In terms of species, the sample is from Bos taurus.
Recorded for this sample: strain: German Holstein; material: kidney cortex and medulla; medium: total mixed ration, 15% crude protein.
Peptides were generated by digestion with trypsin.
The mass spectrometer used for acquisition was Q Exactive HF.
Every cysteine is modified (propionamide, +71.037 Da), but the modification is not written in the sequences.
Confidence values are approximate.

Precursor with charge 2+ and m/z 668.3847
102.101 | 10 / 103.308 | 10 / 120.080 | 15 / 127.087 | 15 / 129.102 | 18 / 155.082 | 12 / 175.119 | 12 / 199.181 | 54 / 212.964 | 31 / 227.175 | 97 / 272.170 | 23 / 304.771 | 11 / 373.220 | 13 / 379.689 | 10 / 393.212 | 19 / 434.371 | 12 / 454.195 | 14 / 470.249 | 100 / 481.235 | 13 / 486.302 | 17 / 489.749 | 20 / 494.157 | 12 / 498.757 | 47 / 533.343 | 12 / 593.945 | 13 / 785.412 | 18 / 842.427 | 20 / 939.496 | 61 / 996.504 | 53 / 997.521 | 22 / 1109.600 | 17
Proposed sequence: LLLGPGPSN[Deamidated]LTPR
Confidence in the match: good
Formula: C60H102N16O18
Mass error: -0.7 ppm
Explained intensity: 78%
Bond coverage: 9 of 12
Protein's organism: Bos taurus
Observed mass: 1334.755 Da
Labelled peaks:
127.09 → int(GP-CO)
155.08 → int(GP)
175.12 → y1
199.18 → a2
227.18 → b2
272.17 → y2
373.22 → y3
393.21 → y7^2+
454.20 → int(PGPSN[Deamidated])
470.25 → y9^2+
486.30 → y4
489.75 → y10-H2O^2+
498.76 → y10^2+
533.34 → b6-H2O
785.41 → y7
842.43 → y8
939.50 → y9
996.50 → y10
1109.60 → y11